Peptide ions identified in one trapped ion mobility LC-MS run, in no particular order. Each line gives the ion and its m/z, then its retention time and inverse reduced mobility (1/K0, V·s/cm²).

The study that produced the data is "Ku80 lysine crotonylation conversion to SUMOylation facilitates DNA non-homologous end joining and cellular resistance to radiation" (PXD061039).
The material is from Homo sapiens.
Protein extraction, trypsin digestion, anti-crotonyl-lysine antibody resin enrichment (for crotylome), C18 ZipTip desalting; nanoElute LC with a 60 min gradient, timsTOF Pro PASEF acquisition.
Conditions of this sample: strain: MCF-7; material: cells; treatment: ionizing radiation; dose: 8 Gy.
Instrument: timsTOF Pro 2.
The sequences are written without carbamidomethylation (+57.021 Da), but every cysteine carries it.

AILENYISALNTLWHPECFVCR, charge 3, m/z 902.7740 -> 1/K0 0.999, RT 85.1 min
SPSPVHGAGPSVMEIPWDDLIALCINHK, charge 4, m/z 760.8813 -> 1/K0 0.996, RT 78.3 min
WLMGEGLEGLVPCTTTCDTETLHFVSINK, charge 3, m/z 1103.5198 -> 1/K0 1.104, RT 79.0 min
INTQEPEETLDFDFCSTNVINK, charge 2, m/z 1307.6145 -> 1/K0 1.339, RT 64.8 min
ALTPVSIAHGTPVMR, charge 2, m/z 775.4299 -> 1/K0 1.113, RT 33.3 min
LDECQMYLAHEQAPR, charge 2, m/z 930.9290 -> 1/K0 1.148, RT 22.7 min
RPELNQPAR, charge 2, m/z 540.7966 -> 1/K0 0.864, RT 3.3 min
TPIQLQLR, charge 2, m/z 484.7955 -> 1/K0 0.852, RT 29.5 min
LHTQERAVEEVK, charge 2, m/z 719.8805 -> 1/K0 1.020, RT 19.5 min
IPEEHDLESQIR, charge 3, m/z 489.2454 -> 1/K0 0.774, RT 21.3 min
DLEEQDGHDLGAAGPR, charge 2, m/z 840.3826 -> 1/K0 1.076, RT 15.1 min
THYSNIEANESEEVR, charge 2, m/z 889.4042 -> 1/K0 1.091, RT 10.3 min
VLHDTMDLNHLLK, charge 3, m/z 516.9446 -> 1/K0 0.818, RT 36.2 min
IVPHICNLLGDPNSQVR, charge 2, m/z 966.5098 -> 1/K0 1.161, RT 42.9 min
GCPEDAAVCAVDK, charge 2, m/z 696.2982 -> 1/K0 0.953, RT 16.0 min
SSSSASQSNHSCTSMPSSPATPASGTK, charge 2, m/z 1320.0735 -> 1/K0 1.242, RT 8.0 min
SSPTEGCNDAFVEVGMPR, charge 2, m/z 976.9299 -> 1/K0 1.134, RT 41.3 min
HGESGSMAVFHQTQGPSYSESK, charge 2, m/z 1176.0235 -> 1/K0 1.295, RT 14.3 min
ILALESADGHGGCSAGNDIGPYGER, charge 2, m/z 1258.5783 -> 1/K0 1.303, RT 34.3 min
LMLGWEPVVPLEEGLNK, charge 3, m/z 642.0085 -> 1/K0 0.927, RT 79.5 min
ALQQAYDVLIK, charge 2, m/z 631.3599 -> 1/K0 0.958, RT 42.3 min
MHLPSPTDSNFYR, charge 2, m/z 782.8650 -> 1/K0 1.035, RT 33.9 min
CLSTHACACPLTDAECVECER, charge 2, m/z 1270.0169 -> 1/K0 1.303, RT 28.0 min
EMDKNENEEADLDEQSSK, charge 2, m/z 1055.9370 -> 1/K0 1.169, RT 7.8 min
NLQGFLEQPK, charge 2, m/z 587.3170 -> 1/K0 0.910, RT 33.0 min
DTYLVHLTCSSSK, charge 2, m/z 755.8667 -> 1/K0 1.077, RT 25.6 min
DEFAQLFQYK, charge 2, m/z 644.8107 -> 1/K0 0.949, RT 59.2 min
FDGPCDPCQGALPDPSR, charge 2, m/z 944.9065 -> 1/K0 1.103, RT 32.5 min
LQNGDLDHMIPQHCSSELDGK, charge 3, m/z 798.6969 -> 1/K0 0.971, RT 28.9 min
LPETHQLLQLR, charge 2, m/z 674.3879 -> 1/K0 1.013, RT 30.8 min
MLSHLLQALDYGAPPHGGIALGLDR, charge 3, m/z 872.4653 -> 1/K0 1.105, RT 68.1 min
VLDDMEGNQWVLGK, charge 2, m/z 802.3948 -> 1/K0 1.052, RT 50.4 min
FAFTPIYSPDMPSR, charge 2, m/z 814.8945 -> 1/K0 1.055, RT 58.6 min
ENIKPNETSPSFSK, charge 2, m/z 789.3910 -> 1/K0 1.062, RT 10.0 min